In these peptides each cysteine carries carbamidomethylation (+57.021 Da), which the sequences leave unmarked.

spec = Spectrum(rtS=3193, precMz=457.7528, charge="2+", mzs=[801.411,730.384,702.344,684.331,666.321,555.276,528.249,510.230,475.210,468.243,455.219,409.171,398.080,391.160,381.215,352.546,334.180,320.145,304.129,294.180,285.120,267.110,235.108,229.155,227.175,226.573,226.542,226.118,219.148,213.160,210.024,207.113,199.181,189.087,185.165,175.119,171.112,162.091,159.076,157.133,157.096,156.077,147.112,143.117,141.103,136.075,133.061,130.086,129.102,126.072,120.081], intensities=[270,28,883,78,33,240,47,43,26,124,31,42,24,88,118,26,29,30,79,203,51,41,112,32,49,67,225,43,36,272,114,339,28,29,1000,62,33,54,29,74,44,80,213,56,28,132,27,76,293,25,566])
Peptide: IVFSSSFK
Reliability: confident, 99%
Mods: none; Molecular formula: C44H67N9O12; Theoretical neutral mass: 913.4909 Da; Precursor error: +0.1 ppm; Share of listed intensity explained: 72%; Backbone bonds with an ion: 7 of 7; Protein match: Peptidase S8 (CBS1_04230, A0ABX5QSD6); Organism: Fervidobacterium changbaicum; Measured neutral mass: 913.491 Da; Cleavage: one end was not made by the enzyme; Order taken from the database: none
Fragment assignments:
m/z 147.11: y1
m/z 294.18: y2
m/z 381.22: y3
m/z 468.24: y4
m/z 555.28: y5
m/z 702.34: y6
m/z 801.41: y7
m/z 213.16: b2
m/z 129.10: y1-H2O
m/z 130.09: y1-NH3
m/z 684.33: y6-H2O
m/z 185.17: a2
m/z 207.11: int(FS-CO)
m/z 235.11: int(FS)
m/z 409.17: int(FSSS)
m/z 120.08: immonium F

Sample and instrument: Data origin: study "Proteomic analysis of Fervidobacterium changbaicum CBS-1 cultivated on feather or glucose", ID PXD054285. Species sampled: Fervidobacterium changbaicum. Proteins were subjected to digestion with trypsin. Instrument of acquisition: Orbitrap Exploris 480.